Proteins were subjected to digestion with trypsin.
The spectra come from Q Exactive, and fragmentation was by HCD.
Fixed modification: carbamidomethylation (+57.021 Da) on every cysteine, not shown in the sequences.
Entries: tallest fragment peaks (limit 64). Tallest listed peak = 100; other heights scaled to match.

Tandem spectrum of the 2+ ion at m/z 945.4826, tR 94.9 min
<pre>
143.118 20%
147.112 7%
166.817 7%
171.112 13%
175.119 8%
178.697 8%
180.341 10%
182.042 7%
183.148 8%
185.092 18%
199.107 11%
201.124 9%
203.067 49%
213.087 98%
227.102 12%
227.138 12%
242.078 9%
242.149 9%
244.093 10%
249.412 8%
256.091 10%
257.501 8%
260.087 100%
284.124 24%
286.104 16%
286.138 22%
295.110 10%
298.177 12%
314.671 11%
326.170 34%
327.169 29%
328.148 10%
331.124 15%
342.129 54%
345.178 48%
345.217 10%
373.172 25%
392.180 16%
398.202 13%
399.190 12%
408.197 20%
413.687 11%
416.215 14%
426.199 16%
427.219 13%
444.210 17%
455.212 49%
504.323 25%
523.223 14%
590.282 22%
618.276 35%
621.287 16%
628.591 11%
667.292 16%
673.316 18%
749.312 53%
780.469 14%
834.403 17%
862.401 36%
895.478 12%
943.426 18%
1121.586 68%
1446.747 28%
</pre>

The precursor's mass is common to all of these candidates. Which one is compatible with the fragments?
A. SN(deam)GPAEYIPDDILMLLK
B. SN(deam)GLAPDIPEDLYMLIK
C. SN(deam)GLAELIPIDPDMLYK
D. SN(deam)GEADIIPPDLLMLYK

B. b and y ion matches: 4 for A, 10 for B, 6 for C and 5 for D.

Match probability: 95%
Annotation: 260.087: b3; 1121.586: y9; 342.129: internal PED; 749.312: internal PEDLYM; 455.212: internal DIPE; 203.067: b2; 345.178: a4; 618.276: internal PEDLY; 326.170: internal PDI; 1446.747: y12; 504.323: y4; 373.172: b4; 284.124: internal APD; 286.138: internal N(deam)GL; 408.197: internal LYM; 444.210: b5; 667.292: internal PDIPED; 392.180: internal DLY; 426.199: b5-H2O; 523.223: internal DLYM; 416.215: a5; 780.469: y6; 895.478: y7; 242.149: internal GLA; 242.078: b3-H2O; 147.112: y1